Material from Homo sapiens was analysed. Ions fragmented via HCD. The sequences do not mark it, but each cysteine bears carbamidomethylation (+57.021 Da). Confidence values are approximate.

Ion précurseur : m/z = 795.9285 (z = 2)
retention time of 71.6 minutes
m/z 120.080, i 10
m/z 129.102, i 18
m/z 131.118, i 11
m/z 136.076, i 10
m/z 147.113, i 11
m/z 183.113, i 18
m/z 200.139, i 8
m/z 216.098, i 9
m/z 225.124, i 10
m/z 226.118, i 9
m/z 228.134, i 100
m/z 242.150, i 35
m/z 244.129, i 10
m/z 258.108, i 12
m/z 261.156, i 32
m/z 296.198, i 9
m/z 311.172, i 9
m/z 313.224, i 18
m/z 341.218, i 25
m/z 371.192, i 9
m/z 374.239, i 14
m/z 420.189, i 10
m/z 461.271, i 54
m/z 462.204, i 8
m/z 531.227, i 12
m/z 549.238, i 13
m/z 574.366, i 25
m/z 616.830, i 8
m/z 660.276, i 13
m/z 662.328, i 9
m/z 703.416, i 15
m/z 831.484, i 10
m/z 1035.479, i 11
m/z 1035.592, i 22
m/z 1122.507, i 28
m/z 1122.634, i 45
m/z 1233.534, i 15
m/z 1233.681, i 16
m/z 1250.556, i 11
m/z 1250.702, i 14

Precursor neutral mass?
With 1.00728 as the proton mass, (m/z − 1.00728) × 2 = 1589.842 Da.

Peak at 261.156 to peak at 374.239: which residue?
They sit 113.083 apart, and that matches leucine or isoleucine (L/I) (residue mass 113.084).

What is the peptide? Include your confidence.
AGVLQSGFQELSLNK, 99%

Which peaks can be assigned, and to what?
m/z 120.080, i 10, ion imm F
m/z 129.102, i 18, ion y1-H2O
m/z 131.118, i 11, ion unknown
m/z 136.076, i 10, ion unknown
m/z 147.113, i 11, ion y1
m/z 183.113, i 18, ion unknown
m/z 200.139, i 8, ion a3
m/z 216.098, i 9, ion unknown
m/z 225.124, i 10, ion unknown
m/z 226.118, i 9, ion unknown
m/z 228.134, i 100, ion b3
m/z 242.150, i 35, ion unknown
m/z 244.129, i 10, ion y2-NH3
m/z 258.108, i 12, ion unknown
m/z 261.156, i 32, ion y2
m/z 296.198, i 9, ion unknown
m/z 311.172, i 9, ion unknown
m/z 313.224, i 18, ion a4
m/z 341.218, i 25, ion b4
m/z 371.192, i 9, ion int QEL
m/z 374.239, i 14, ion y3
m/z 420.189, i 10, ion int QSGF
m/z 461.271, i 54, ion y4
m/z 462.204, i 8, ion unknown
m/z 531.227, i 12, ion unknown
m/z 549.238, i 13, ion unknown
m/z 574.366, i 25, ion unknown
m/z 616.830, i 8, ion unknown
m/z 660.276, i 13, ion unknown
m/z 662.328, i 9, ion unknown
m/z 703.416, i 15, ion unknown
m/z 831.484, i 10, ion unknown
m/z 1035.479, i 11, ion unknown
m/z 1035.592, i 22, ion unknown
m/z 1122.507, i 28, ion unknown
m/z 1122.634, i 45, ion unknown
m/z 1233.534, i 15, ion unknown
m/z 1233.681, i 16, ion unknown
m/z 1250.556, i 11, ion unknown
m/z 1250.702, i 14, ion unknown